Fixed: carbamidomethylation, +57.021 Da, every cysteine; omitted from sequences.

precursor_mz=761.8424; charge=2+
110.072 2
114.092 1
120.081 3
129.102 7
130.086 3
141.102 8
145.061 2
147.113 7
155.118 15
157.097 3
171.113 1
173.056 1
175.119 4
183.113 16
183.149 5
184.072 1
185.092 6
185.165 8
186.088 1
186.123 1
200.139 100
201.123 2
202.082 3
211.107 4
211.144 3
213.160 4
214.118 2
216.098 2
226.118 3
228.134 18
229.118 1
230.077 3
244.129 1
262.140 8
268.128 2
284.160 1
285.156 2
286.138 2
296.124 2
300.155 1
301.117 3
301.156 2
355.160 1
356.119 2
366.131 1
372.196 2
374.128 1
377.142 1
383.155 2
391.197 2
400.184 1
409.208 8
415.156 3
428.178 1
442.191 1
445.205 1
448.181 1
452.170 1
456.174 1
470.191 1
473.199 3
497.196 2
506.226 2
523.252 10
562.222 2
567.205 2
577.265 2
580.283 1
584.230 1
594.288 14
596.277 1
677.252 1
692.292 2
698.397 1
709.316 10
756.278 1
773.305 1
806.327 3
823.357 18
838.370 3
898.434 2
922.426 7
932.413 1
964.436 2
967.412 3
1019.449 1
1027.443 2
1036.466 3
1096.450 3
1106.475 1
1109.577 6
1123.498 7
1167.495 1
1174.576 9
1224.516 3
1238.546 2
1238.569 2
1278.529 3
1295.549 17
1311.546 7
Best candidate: NIGDSNVNDANFDK (confident)
Modified residues: none
Precursor mass error: +0.4 ppm
Bond coverage: 12 of 13
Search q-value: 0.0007
Precursor neutral mass: 1521.670 Da
Specificity: one end was not made by the enzyme
Peaks accounted for:
  120.081 immonium F
  129.102 y1-H2O
  130.086 y1-NH3
  145.061 internal-GD-CO
  147.113 y1
  171.113 internal-IG
  173.056 internal-GD
  184.072 internal-SN-H2O
  186.088 internal-AN
  186.123 internal-NV-CO
  200.139 a2
  202.082 internal-SN
  211.107 b2-NH3
  214.118 internal-NV
  228.134 b2
  230.077 internal-ND
  244.129 y2-H2O
  262.140 y2
  268.128 b3-NH3
  285.156 b3
  286.138 internal-IGD
  301.117 internal-NDA
  374.128 internal-GDSN
  377.142 internal-NFD
  383.155 b4-NH3
  391.197 y3-H2O
  400.184 b4
  409.208 y3
  415.156 internal-NDAN
  448.181 internal-DANF
  470.191 b5-NH3
  506.226 y4-NH3
  523.252 y4
  577.265 y5-NH3
  584.230 b6-NH3
  594.288 y5
  692.292 y6-NH3
  709.316 y6
  806.327 y7-NH3
  823.357 y7
  922.426 y8
  1019.449 y9-NH3
  1036.466 y9
  1106.475 y10-NH3
  1123.498 y10
  1278.529 y12-NH3
  1295.549 y12

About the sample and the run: Species in the dataset: Spodoptera frugiperda and Trichoplusia ni. The proteins underwent trypsin digestion. The peak lists were processed by MaxQuant, which moves fragments of known charge to their 1+ m/z.